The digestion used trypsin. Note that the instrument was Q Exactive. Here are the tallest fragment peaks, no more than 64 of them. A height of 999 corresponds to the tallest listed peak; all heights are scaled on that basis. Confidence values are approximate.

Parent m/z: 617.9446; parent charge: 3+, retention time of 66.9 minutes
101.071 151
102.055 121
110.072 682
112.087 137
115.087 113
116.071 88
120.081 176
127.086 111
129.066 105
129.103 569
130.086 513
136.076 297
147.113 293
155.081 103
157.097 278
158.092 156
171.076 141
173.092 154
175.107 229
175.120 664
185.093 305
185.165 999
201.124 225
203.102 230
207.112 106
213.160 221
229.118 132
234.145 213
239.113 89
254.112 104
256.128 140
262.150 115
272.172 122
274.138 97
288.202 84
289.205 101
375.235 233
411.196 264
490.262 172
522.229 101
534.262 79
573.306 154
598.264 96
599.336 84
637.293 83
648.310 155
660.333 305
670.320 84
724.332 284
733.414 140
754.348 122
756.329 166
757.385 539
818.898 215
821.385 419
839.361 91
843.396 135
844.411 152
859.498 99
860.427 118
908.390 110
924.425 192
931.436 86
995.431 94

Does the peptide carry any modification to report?
Yes. Modification(s): oxidation on M13.

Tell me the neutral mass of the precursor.
1850.812 Da, from (m/z − 1.00728) × 3.

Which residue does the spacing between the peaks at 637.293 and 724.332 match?
The separation is 87.039, consistent with serine (S) at residue mass 87.032.

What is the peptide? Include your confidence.
GPEHTYATSSPSM[Oxidation]DISR
Posterior probability: 99%
Other candidates: none close

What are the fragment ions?
  102.06 imm(E)
  110.07 imm(H)
  112.09 imm(R-NH3)
  127.09 a2
  136.08 imm(Y)
  155.08 b2
  158.09 y1-NH3
  175.12 y1
  256.13 a3
  262.15 y2
  375.24 y3
  411.20 y7++
  490.26 y4
  522.23 b5
  637.29 y5
  660.33 y6-CH4SO
  724.33 y6
  756.33 b7
  757.39 y7-CH4SO
  821.39 y7
  839.36 b16++
  844.41 y8-CH4SO
  995.43 y9